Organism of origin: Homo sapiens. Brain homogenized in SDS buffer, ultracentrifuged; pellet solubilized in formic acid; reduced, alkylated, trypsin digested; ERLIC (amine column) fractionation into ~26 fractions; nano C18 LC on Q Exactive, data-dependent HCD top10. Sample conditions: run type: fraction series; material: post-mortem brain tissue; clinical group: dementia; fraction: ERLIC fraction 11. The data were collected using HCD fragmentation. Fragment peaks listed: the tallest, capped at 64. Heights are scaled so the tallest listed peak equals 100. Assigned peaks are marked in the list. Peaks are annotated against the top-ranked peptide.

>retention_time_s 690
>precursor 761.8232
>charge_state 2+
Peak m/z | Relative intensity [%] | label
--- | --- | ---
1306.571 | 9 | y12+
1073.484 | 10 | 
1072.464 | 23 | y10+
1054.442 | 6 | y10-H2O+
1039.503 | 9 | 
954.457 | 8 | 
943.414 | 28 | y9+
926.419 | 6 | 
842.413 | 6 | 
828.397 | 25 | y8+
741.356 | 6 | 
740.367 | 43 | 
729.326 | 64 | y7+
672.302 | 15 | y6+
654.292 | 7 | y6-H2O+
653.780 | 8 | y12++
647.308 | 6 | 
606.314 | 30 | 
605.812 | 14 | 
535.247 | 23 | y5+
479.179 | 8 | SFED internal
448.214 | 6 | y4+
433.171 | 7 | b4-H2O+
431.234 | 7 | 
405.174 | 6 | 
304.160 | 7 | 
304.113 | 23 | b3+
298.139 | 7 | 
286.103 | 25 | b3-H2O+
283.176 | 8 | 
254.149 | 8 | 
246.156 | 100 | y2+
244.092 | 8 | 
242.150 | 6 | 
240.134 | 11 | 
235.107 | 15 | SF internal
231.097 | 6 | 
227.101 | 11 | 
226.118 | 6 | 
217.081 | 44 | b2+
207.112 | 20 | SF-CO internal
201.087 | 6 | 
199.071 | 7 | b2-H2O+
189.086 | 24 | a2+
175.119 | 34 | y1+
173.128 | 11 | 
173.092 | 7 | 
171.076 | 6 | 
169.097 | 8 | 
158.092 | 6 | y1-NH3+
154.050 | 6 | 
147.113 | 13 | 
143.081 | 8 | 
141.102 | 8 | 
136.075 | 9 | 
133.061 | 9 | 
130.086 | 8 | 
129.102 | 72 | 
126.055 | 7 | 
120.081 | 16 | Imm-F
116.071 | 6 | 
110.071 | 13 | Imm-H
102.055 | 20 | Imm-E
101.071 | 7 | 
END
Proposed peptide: SESFEDVGHSSDAR
Estimated confidence: high, 99%
Runners-up: none found
Formula: C61H91N19O27 | Theoretical neutral mass: 1521.6332 Da | Error: -0.9 ppm | Bonds covered: 11 of 13 | Protein's organism: Homo sapiens | Precursor neutral mass: 1521.632 Da | Residues the ladder does not order: S1-E2, S11-D12